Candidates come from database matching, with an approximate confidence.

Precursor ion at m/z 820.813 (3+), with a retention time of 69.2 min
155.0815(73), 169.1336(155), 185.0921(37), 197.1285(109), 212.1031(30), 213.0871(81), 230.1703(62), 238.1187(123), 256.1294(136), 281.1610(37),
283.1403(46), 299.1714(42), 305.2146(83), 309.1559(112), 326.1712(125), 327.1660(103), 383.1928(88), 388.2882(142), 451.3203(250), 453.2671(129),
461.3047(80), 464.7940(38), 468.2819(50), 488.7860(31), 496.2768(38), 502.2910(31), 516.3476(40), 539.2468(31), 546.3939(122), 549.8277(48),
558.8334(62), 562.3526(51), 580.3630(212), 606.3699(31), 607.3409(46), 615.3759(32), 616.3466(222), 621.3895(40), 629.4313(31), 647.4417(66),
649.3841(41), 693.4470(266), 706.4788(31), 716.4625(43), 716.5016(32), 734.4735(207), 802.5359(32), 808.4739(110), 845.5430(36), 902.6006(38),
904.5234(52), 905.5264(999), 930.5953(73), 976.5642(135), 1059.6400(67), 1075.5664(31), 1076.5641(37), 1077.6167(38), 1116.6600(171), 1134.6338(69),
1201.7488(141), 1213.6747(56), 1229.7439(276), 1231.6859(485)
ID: LK(+304.21)TSPVEGLPGTAPDLEK(+304.21)
Confidence in the match: 99%
Modified residues: a TMTpro tag on K2 and a TMTpro tag on K18
Monoisotopic mass: 2459.4132 Da
Share of listed intensity explained: 86%
Bonds covered: 15 of 17
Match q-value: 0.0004
Source protein: Plasma membrane calcium-transporting ATPase 2 (Atp2b2, Q9R0K7)
Position in protein: 60-77
Organism: Mus musculus
Measured neutral mass: 2459.417 Da
Order not fixed by the main ion series: L1-K2, P5-V6
Fragment ions: internal PG = 155.0815, internal PV-CO = 169.1336, internal SP = 185.0921, internal PV = 197.1285, internal PD = 213.0871, internal PGT-H2O = 238.1187, internal PGT = 256.1294, tag ion = 305.2146, internal PVE = 326.1712, internal PGTA = 327.1660, internal PVEG = 383.1928, y1 = 451.3203, y5++ = 453.2671, y6++ = 488.7860, internal PVEGL = 496.2768, internal PGTAPD = 539.2468, b2 = 546.3939, b8-H2O++ = 549.8277, b8++ = 558.8334, y2-H2O = 562.3526, y2 = 580.3630, b9-H2O++ = 606.3699, y9-H2O++ = 607.3409, b9++ = 615.3759, y9++ = 616.3466, internal K(+304.21)TS = 621.3895, b3-H2O = 629.4313, b3 = 647.4417, y3 = 693.4470, a4 = 706.4788, b4-H2O = 716.4625, b4 = 734.4735, y4 = 808.4739, a6 = 902.6006, y5 = 905.5264, b6 = 930.5953, y6 = 976.5642, b7 = 1059.6400, y7 = 1077.6167, b8 = 1116.6600, y8 = 1134.6338, a9 = 1201.7488, y9-H2O = 1213.6747, b9 = 1229.7439, y9 = 1231.6859

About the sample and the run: The study covers Acyrthosiphon pisum and Mus musculus. Experimental condition: material: tissue membrane protein fraction (pooled TMT mix of six tissues); tmt channels: kidney, heart, brain, liver, brown adipose tissue, white adipose tissue (2 replicates each), tissue mixture; extract: SDC-ACE enriched de-palmitoylated peptides; method: TMTpro labelling, high pH RP fractionation, Orbitrap Exploris 480, HCD; fraction: high pH fraction 05. The enzyme used for digestion was trypsin. The experiment used HCD for fragmentation.